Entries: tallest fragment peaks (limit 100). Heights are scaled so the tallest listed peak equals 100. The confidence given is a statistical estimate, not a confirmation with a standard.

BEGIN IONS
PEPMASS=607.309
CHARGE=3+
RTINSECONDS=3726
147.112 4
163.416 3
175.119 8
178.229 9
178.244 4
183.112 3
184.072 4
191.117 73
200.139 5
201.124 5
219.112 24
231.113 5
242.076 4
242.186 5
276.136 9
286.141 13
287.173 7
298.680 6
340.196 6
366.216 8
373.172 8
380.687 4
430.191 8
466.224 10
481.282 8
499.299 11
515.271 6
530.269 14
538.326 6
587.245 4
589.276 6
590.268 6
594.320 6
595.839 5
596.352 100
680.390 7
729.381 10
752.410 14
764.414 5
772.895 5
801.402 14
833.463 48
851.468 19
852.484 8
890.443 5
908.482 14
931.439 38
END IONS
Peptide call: AFGSGIDIKPGT[Phospho]PPIGGR
Confidence: almost certain
Calculated mass: 1818.9029 Da
Matched intensity: 73%
Protein: Protein PRRC2C (Prrc2c, Q3TLH4)
Protein positions: 2614-2631
Organism: Mus musculus
Fragment matches: 596.352: y6, 191.117: a2, 833.463: y9-H3PO4, 931.439: y9, 219.112: b2, 530.269: y10++, 752.410: y16-H3PO4++, 801.402: y16++, 286.141: int(GID), 499.299: y5, 466.224: y9++, 729.381: y14++, 276.136: b3, 481.282: y10-H3PO4++, 175.119: y1, 373.172: int(SGID), 680.390: y14-H3PO4++, 340.196: y7-H3PO4++, 298.680: y6++, 772.895: y15++, 242.186: int(IK)

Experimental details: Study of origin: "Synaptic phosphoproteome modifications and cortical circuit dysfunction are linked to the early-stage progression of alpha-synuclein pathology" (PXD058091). Sample source (organism): Mus musculus. Experimental condition: strain: C57; material: sensorimotor cortex homogenate; treatment: alpha-synuclein preformed fibrils; time: 3 months post-injection; extract: phosphopeptide enrichment (PolyMAC). The proteins were cleaved with trypsin. Recorded with HCD fragmentation (instrument: Orbitrap Fusion Lumos).